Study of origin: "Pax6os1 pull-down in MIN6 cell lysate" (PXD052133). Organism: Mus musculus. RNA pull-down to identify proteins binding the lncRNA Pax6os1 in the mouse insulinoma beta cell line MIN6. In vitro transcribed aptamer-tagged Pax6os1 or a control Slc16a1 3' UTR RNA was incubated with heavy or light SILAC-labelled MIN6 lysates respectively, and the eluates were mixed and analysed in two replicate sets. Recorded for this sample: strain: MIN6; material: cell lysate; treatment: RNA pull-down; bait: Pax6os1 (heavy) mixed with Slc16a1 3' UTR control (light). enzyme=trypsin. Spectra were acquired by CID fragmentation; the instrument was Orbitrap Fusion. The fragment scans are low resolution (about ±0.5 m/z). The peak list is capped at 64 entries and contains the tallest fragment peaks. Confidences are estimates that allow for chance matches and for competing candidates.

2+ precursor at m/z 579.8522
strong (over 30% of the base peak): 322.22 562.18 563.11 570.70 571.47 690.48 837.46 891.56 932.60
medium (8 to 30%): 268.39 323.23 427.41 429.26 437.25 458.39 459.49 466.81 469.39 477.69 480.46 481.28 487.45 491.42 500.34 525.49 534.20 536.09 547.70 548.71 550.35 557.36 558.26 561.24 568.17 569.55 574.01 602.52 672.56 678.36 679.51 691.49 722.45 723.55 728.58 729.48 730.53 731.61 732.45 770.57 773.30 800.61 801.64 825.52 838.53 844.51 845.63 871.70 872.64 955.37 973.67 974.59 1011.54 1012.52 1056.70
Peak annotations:
* 570.70 = precursor-H2O++
* 690.48 = y6
* 932.60 = y8
* 891.56 = b8
* 469.39 = b4
* 466.81 = y8++
* 679.51 = b6
* 691.49 = y6 M+1
* 480.46 = y4
* 268.39 = y2
Assignment: LINQPLPDLK(+8.01)
Est. probability: 0.35
Precursor neutral mass: 1157.690 Da